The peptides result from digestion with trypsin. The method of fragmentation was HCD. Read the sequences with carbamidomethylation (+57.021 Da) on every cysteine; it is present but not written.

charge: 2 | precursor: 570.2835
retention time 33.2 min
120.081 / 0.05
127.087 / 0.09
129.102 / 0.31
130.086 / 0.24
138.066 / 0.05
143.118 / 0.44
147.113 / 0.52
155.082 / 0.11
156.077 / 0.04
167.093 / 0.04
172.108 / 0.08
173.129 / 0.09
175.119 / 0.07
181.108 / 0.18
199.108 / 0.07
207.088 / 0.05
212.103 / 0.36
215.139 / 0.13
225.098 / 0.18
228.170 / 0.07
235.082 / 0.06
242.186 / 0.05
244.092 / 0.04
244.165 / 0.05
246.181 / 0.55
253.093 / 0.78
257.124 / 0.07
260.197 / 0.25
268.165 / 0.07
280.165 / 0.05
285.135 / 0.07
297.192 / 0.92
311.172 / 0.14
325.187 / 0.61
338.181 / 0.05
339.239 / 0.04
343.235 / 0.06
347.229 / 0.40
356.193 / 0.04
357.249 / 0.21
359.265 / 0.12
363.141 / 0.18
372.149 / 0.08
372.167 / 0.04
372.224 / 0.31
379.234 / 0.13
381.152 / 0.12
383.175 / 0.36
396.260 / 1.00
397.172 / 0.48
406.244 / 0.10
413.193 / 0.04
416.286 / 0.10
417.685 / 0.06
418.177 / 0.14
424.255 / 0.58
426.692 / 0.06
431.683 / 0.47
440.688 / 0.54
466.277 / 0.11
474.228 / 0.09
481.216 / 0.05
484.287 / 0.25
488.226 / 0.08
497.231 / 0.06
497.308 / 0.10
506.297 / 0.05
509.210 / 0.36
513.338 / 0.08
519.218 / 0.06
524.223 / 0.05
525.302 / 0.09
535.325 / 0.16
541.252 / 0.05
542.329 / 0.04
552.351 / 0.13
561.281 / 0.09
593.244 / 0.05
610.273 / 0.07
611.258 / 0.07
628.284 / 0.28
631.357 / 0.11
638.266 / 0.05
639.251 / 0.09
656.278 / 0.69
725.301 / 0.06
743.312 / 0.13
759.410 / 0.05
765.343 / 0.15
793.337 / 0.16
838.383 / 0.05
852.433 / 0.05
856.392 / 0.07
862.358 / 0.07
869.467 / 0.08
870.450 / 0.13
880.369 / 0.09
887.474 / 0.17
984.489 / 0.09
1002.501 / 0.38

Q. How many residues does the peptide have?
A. 9 residues.

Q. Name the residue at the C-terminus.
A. K, lysine.

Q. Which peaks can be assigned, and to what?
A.
147.113  y1 +K
260.197  y2 +L
347.229  y3 +S
484.287  y4 +H
631.357  y5 +F
759.410  y6 +Q
887.474  y7 +Q
1002.501  y8 +D
253.093  b2 +HD
381.152  b3 +Q
509.210  b4 +Q
656.278  b5 +F
793.337  b6 +H
397.172  b6++
880.369  b7 +S
440.688  b7++
497.231  b8++ +L
129.102  y1-H2O
130.086  y1-NH3
242.186  y2-H2O
466.277  y4-H2O
869.467  y7-H2O
870.450  y7-NH3
984.489  y8-H2O
235.082  b2-H2O
363.141  b3-H2O
638.266  b5-H2O
639.251  b5-NH3
862.358  b7-H2O
431.683  b7-H2O++
488.226  b8-H2O++
225.098  a2
481.216  a4
628.284  a5
765.343  a6
561.281  parent-H2O++
244.092  internal DQ
257.124  internal QQ
285.135  internal FH
338.181  internal HSL
372.149  internal DQQ
372.167  internal FHS
413.193  internal QFH
519.218  internal DQQF
541.252  internal QQFH
120.081  F immonium

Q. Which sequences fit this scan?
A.
  HDQQFHSLK (confidence 99%)

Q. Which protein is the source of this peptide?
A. Intersectin-1 (ITSN1, Q15811), residues 25 to 33.